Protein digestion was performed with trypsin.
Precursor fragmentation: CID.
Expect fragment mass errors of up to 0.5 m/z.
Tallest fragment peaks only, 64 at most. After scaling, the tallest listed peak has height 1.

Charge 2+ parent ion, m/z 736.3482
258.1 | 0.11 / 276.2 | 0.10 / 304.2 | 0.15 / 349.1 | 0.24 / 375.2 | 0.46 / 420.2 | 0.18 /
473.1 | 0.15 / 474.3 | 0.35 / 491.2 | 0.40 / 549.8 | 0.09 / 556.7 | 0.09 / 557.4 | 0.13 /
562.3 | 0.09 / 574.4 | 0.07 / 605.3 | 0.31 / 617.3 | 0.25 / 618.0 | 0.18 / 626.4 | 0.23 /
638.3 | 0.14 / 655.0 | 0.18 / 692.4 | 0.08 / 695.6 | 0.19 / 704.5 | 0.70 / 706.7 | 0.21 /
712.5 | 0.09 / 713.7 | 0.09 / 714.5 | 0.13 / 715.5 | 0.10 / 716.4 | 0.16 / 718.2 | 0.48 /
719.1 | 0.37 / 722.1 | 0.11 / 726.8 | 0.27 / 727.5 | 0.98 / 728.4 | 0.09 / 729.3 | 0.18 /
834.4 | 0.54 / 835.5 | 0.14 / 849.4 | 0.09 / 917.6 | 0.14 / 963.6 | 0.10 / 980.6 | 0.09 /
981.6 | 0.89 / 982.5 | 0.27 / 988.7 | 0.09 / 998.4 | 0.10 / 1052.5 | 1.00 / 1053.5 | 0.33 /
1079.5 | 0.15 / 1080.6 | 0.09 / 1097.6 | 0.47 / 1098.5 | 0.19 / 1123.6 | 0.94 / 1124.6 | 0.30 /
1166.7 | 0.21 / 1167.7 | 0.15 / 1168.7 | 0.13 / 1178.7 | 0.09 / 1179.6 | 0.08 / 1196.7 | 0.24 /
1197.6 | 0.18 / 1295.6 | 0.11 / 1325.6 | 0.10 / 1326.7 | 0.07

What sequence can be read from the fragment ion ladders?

With a charge of 2+, the precursor at m/z 736.3482 amounts to 1470.682 Da as a neutral molecule.

y-ion series, C-terminus onward, starting at 19.018 (water plus a proton):
y2 276.2: +257.2 = possibly A + W, or E + K/Q, or R + T (order not shown)
y3 375.2: +99.0 = V
y4 474.3: +99.1 = V
y5 605.3: +131.0 = M
y7 834.4: +229.1 = possibly D + N, or K/Q + T (order not shown)
y8 981.6: +147.2 = a mass that would fit F, or M(+15.99)
y9 1052.5: +70.9 = A
y10 1123.6: +71.1 = A
What is left from the last y ion to MH+: 348.1 = residues not identified by this step

Here is the b series, read from the N-terminus and starting from a proton (1.007):
b ion 349.1: +348.1 = residues not identified by this step
b ion 420.2: +71.1 = A
b ion 491.2: +71.0 = A
b ion 638.3: +147.1 = a mass that would fit F, or M(+15.99)
b ion 998.4: +360.1 = residues not identified by this step
b ion 1196.7: +198.3 = possibly P + T, or V + V (order not shown)
b ion 1325.6: +128.9 = E
(MH+ - H2O) less the final b ion: 128.1 = K/Q

What the steps support is [348.1 Da]AA[147.1 Da][229.1 Da]MVVE(K/Q); they leave the rest open.

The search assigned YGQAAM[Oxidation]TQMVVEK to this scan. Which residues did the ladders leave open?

348.1: YGQ, 348.143 by calculation
147.1: M[Oxidation], 147.035 by calculation
229.1: TQ, 229.106 by calculation
The whole peptide comes to 1470.685 Da, against 1470.682 measured.

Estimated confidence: high
Matched peaks:
* 276.2 = y2 +EK
* 375.2 = y3 +V
* 474.3 = y4 +V
* 605.3 = y5 +M
* 834.4 = y7 +TQ
* 981.6 = y8 +M[Oxidation]
* 1052.5 = y9 +A
* 1123.6 = y10 +A
* 562.3 = y10(2+)
* 626.4 = y11(2+) +Q
* 655.0 = y12(2+) +G
* 349.1 = b3 +YGQ
* 420.2 = b4 +A
* 491.2 = b5 +A
* 638.3 = b6 +M[Oxidation]
* 998.4 = b9 +TQM
* 1196.7 = b11 +VV
* 1325.6 = b12 +E
* 258.1 = y2-H2O
* 473.1 = b5-H2O
* 849.4 = b8-H2O
* 1079.5 = b10-H2O
* 727.5 = prec-H2O(2+)
* 835.5 = y7 M+1
* 982.5 = y8 M+1
* 1053.5 = y9 M+1
* 1080.6 = b10-H2O M+1
* 1124.6 = y10 M+1
* 1197.6 = b11 M+1
* 1326.7 = b12 M+1